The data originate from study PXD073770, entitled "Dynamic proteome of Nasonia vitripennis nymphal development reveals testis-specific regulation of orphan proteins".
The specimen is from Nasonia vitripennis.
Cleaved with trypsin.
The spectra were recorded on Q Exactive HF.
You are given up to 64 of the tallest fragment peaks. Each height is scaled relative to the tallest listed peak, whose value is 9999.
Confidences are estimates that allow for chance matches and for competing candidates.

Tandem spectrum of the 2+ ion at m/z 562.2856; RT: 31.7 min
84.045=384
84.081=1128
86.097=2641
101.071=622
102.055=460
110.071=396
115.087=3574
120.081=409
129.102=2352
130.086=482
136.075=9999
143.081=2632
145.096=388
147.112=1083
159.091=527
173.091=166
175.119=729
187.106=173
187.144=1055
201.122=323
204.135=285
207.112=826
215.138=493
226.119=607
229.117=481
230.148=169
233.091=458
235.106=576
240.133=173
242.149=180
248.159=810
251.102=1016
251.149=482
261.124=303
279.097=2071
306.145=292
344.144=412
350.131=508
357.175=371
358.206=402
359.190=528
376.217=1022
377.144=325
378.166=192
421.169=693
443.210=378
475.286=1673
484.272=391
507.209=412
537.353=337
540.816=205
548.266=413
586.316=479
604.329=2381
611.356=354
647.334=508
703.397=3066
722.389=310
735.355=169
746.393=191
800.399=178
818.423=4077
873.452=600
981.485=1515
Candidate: AAYDVEVQTK [very high]
Calculated monoisotopic mass: 1122.5557 Da | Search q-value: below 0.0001 | Source protein: Band 7 domain-containing protein (100122585, A0A7M7IVR6) | Residues: 299-308 | Taxon: Nasonia vitripennis
Peak annotations: 136.075 is Y immonium | 818.423 is y7+ | 115.087 is a2+ | 703.397 is y6+ | 143.081 is b2+ | 604.329 is y5+ | 129.102 is y1-H2O+ | 279.097 is int. YD | 475.286 is y4+ | 981.485 is y8+ | 84.081 is K-NH3 immonium | 147.112 is y1+ | 376.217 is y3+ | 251.102 is int. YD-CO | 207.112 is int. AY-CO | 248.159 is y2+ | 421.169 is b4+ | 101.071 is Q immonium | 235.106 is int. AY | 359.190 is y3-NH3+ | 350.131 is int. AYD | 130.086 is y1-NH3+ | 229.117 is int. VE | 586.316 is y5-H2O+ | 102.055 is E immonium | 344.144 is int. DVE | 507.209 is int. YDVE | 358.206 is y3-H2O+ | 84.045 is E-H2O immonium | 443.210 is int. DVEV | 357.175 is int. EVQ | 201.122 is int. VE-CO | 306.145 is b3+ | 378.166 is int. YDV | 230.148 is y2-H2O+